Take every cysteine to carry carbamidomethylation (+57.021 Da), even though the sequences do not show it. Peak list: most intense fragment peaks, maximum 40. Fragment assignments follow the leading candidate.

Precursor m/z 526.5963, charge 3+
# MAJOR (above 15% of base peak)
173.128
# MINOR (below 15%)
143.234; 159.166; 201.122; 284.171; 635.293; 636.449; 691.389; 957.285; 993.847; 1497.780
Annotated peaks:
  284.171 y2 +HK
  691.389 y5 +FLF
  201.122 b2 +SI
  173.128 a2
Putative IDs: {"SIQWDEQFLFHK": "fairly high, 90%"}
Calculated monoisotopic mass: 1576.7674 Da | Error: -0.2 ppm | Bonds covered: 3 of 11 | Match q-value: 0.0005 | Order not fixed by the main ion series: S1-I2, Q3-Q7, F8-F10, H11-K12

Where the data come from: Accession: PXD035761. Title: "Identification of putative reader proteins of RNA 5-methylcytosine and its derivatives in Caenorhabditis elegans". Origin (species): Caenorhabditis elegans. Conditions of this sample: material: whole worm lysate, RNA bait pulldown; time: gravid adult; medium: NGM plates with E. coli HB101. Protein digestion was performed with trypsin. Instrument: Q Exactive. The peak lists were processed by MaxQuant, which moves fragments of known charge to their 1+ m/z.